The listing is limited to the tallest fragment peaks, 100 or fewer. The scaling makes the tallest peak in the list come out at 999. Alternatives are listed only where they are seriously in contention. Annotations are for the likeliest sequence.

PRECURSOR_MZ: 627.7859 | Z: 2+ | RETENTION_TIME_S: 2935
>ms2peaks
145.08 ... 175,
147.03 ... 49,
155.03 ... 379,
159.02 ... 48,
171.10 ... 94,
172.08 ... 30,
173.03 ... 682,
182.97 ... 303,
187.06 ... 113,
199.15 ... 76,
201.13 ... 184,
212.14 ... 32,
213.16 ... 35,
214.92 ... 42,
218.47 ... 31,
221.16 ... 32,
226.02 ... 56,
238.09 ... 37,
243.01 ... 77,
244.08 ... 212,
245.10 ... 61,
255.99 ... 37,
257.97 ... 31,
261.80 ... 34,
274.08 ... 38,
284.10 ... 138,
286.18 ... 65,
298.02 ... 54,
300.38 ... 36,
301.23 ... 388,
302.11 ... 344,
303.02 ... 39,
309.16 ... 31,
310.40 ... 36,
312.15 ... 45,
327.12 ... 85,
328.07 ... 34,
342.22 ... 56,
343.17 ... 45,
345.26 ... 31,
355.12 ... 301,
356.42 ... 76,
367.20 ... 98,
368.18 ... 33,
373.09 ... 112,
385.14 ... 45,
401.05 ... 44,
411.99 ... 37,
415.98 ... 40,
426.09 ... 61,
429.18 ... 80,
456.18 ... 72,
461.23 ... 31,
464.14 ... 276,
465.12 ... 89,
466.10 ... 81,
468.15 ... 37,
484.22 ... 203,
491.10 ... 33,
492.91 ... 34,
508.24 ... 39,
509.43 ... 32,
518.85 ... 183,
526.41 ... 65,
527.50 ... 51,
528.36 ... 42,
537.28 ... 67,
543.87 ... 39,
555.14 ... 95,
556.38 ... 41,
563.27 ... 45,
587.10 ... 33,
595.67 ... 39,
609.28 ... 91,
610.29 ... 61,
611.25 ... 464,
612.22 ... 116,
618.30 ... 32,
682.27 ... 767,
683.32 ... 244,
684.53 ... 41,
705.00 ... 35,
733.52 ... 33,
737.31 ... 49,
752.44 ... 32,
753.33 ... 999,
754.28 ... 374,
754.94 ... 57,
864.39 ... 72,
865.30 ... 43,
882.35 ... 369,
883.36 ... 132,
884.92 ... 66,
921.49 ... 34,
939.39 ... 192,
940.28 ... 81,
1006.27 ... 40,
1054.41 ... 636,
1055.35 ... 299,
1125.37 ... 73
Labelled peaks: y1 at 147.03; y2 at 244.08; y3 at 301.23; y4 at 464.14; y5 at 611.25; y6 at 682.27; y7 at 753.33; y8 at 882.35; y9 at 939.39; y10 at 1054.41; y11 at 1125.37; b2 at 201.13; b4 at 373.09; y3-NH3 at 284.10; y8-H2O at 864.39; y10-H2O^2 at 518.85; b2-H2O at 182.97; b3-H2O at 298.02; b4-H2O at 355.12; b5-H2O at 484.22; b6-H2O at 555.14; a2 at 173.03; y4 isotope at 465.12; y5 isotope at 612.22; y6 isotope at 683.32; y7 isotope at 754.28; y8 isotope at 883.36; y9 isotope at 940.28; y10 isotope at 1055.35
Shortlist: {"EADGEAAFYGPK": 0.99}
Modified residues: none | Molecular formula: C56H79N13O20 | Explained intensity: 66% | Cleavages seen: 11 of 11 | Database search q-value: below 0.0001 | From protein: Threonine--tRNA ligase (thrS, D6GSX3) | Taxon: Filifactor alocis | Residues whose order the peaks leave open: none

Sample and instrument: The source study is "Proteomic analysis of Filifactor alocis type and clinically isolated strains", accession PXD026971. In terms of species, the sample is from Filifactor alocis. Sample conditions: material: cells; medium: fastidious anaerobe agar; time: 3 days; extract: tryptic digest (PreOmics iST). The enzyme used for digestion was trypsin. Data were collected with HCD fragmentation on Orbitrap Fusion. The fragment scans are low resolution (about ±0.5 m/z).